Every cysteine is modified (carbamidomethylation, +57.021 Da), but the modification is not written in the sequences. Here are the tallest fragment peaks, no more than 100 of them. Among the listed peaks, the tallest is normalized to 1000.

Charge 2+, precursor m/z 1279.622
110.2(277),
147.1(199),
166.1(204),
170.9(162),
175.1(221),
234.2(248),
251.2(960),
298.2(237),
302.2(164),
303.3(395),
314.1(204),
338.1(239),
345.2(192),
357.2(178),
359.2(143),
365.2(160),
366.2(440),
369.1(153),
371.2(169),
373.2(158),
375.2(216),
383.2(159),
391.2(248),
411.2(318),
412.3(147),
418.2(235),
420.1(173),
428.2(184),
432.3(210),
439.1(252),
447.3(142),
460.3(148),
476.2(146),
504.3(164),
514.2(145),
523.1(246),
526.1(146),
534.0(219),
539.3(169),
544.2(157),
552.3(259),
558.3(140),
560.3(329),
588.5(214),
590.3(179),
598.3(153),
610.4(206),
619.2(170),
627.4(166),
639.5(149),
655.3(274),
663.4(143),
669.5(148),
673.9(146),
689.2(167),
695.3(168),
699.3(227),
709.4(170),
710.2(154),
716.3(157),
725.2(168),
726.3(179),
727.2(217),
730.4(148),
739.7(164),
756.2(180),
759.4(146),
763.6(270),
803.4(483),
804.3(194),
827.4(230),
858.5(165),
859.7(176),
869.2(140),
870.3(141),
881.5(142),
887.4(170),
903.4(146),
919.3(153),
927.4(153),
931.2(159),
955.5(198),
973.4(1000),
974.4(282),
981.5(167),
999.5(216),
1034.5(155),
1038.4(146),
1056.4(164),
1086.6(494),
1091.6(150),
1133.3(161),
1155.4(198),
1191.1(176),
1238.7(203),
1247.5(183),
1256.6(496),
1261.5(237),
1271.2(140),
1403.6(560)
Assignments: y(1)+ +R 175.1, y(2)+ +Q 303.3, y(3)+ +E 432.3, y(4)+ +Q 560.3, y(6)+ +NE 803.4, y(8)+ +GI 973.4, y(9)+ +L 1086.6, y(11)+ +GI 1256.6, y(12)+ +F 1403.6, b(2)+ +IH 251.2, b(3)+ +N[Deamidated] 366.2, b(5)+ +GE 552.3, b(6)+ +M[Oxidation] 699.3, b(7)+ +Q 827.4, b(8)+ +Q 955.5, b(9)+ +T 1056.4, y(11)-H2O+ 1238.7, b(9)-H2O+ 1038.4, a(8)+ 927.4, immonium H 110.2, y(6)+ isotope 804.3, y(8)+ isotope 974.4
Matches:
* IHN[Deamidated]GEM[Oxidation]QQTVFGILGINEQEQR (95%)
Theoretical neutral mass: 2557.2231 Da; Share of listed intensity explained: 36%; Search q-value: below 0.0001; Neutral mass: 2557.229 Da

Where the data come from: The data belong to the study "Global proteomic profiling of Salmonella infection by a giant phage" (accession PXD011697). Organism of origin: Salmonella phage SPN3US. Experimental condition: material: cells; medium: M9CA medium with glucose. Digestion was done with trypsin. Measured on Orbitrap Fusion Lumos. MS2 resolution: low (0.5 m/z tolerance).